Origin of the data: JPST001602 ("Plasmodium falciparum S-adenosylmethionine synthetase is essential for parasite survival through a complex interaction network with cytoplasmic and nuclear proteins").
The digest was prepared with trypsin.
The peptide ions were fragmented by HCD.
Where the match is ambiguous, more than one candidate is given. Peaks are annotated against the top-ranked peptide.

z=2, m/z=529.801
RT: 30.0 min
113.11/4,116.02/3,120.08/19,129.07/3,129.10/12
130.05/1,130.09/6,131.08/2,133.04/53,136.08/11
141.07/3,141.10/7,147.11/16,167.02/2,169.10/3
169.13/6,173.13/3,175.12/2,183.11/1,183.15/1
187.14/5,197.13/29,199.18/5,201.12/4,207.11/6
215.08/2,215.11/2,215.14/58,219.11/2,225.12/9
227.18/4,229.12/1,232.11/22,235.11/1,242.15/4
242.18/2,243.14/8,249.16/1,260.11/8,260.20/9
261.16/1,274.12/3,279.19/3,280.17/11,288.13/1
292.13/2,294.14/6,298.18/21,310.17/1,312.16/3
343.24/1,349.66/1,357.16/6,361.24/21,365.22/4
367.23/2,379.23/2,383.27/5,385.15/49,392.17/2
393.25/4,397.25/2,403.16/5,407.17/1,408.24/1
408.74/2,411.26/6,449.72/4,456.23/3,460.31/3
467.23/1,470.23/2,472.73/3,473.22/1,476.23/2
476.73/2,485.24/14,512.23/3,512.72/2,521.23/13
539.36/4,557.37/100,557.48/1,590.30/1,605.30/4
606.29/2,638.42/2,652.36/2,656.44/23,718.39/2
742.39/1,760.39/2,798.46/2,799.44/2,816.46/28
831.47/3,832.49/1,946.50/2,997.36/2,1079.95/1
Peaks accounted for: 147.11 = y1, 260.20 = y2, 361.24 = y3, 460.31 = y4, 557.37 = y5, 279.19 = y5 2+, 656.44 = y6, 816.46 = y7, 408.74 = y7 2+, 243.14 = b2, 403.16 = b3, 129.10 = y1-H2O, 130.09 = y1-NH3, 343.24 = y3-H2O, 539.36 = y5-H2O, 638.42 = y6-H2O, 798.46 = y7-H2O, 799.44 = y7-NH3, 225.12 = b2-H2O, 385.15 = b3-H2O, 215.14 = a2, 169.13 = internal-VP-CO, 173.13 = internal-VT-CO, 183.11 = internal-VT-H2O, 197.13 = internal-VP, 201.12 = internal-VT, 232.11 = internal-C[Carbamidomethyl]V-CO, 260.11 = internal-C[Carbamidomethyl]V, 274.12 = internal-LC[Carbamidomethyl], 280.17 = internal-PVT-H2O, 298.18 = internal-PVT, 357.16 = internal-C[Carbamidomethyl]VP, 397.25 = internal-VPVT, 411.26 = internal-PVTI, 456.23 = internal-C[Carbamidomethyl]VPV, 133.04 = C(cam) immonium
Top candidate: ELC[Carbamidomethyl]VPVTIK, 99%
Chemical formula: C47H83N11O14S
Intensity explained: 72%
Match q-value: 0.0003
Order taken from the database: E1-L2